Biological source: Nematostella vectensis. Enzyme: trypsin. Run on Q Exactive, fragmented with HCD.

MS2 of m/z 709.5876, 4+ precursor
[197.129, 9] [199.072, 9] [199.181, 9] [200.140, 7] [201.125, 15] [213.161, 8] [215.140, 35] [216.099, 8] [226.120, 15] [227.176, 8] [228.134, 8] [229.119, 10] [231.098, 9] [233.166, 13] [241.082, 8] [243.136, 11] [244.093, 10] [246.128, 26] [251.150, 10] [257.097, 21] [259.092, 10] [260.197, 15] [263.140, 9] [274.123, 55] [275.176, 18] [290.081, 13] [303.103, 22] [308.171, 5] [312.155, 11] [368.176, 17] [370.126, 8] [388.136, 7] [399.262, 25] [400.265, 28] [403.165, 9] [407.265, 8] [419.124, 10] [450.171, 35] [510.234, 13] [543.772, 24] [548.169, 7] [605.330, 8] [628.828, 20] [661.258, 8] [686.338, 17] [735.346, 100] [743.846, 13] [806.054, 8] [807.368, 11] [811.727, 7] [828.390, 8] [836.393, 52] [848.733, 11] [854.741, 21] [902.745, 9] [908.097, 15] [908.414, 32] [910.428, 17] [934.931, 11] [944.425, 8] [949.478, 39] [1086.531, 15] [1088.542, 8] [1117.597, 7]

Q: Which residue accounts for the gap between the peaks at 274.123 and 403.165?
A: A gap of 129.042 fits glutamate (E), residue mass 129.043.

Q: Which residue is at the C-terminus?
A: That is arginine (R).

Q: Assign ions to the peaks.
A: y4 510.234, y6 735.346, y6++ 368.176, y7 836.393, y8 949.478, y9 1086.531, y9++ 543.772, y11++ 628.828, y12++ 686.338, y13++ 743.846, y15++ 910.428, y20+++ 811.727, y21+++ 854.741, b2 274.123, b3 403.165, b5 661.258, y14-NH3++ 828.390, b15-H2O++ 934.931, a2 246.128, internal-LT-H2O 197.129, internal-LN-CO 200.140, internal-LT 215.140, internal-PQ 226.120, internal-LN 228.134, internal-EE-CO 231.098, internal-EE-H2O 241.082, internal-EL 243.136, internal-LH 251.150, internal-EE 259.092, internal-C[Carbamidomethyl]E 290.081, internal-GLH 308.171, internal-EEE-H2O 370.126, internal-EEE 388.136, internal-C[Carbamidomethyl]EE 419.124, internal-C[Carbamidomethyl]EEE 548.169

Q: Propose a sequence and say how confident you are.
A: LC[Carbamidomethyl]EEELNKFWDDGLHLTPQGYDR (confidence 99%)

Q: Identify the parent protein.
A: DH domain-containing protein (NEMVEDRAFT_v1g238793, A7RJR9), residues 459 to 481 (other genes whose proteins hold it: 3).

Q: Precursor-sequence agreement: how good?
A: We calculate m/z 709.5815, so the error is +8.6 ppm.

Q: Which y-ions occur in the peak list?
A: y4, y6, y7, y8, y9, y11, y12, y13, y15, y20 and y21.

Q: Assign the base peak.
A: The m/z 735.346 peak is y6, meaning the last 6 residues (PQGYDR), charge 1+.